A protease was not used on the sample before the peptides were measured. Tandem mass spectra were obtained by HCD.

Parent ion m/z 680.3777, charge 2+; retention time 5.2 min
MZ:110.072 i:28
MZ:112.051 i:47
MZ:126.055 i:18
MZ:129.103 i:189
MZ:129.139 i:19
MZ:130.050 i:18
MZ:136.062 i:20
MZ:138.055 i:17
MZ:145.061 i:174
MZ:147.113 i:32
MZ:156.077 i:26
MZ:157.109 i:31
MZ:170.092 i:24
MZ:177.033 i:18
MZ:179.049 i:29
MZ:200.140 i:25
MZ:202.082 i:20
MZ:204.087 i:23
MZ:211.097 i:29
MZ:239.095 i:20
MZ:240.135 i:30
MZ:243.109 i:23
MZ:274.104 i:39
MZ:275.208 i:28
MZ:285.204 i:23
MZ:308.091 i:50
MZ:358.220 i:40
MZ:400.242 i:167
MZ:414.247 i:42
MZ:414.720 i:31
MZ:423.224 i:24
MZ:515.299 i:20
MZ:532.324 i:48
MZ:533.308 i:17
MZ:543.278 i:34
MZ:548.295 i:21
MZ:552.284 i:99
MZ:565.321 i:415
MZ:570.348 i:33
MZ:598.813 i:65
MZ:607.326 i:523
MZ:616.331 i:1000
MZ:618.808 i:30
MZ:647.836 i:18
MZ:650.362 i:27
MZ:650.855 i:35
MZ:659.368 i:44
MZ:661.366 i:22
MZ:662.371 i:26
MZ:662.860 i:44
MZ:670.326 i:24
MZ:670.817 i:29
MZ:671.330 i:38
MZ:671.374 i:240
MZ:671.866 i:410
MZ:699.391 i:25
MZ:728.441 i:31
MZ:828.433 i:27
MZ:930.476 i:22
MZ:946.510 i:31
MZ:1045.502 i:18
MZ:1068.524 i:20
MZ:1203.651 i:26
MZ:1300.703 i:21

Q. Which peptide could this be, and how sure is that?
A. RKEREEWAKK
Confidence: very high

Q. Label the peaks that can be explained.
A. y1+ (147.113), y2+ (275.208), y4+ (532.324), y5+ (661.366), y7+ (946.510), y9+ (1203.651), b2+ (285.204), b3+ (414.247), b4+ (570.348), b5+ (699.391), b6+ (828.433), b6++ (414.720), b8++ (543.278), b9++ (607.326), y1-H2O+ (129.103), y4-NH3+ (515.299), b8-NH3+ (1068.524), b9-NH3++ (598.813), precursor-H2O++ (671.374), precursor-NH3++ (671.866)

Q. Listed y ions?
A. y1, y2, y4, y5, y7 and y9.

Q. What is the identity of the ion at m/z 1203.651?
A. m/z 1203.651, ion y9+, the last 9 residues (KEREEWAKK), charge 1+.

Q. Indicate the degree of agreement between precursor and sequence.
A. A theoretical m/z of 680.3782 puts the error at -0.8 ppm.

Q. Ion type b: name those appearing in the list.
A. b2, b3, b4, b5, b6, b8 and b9.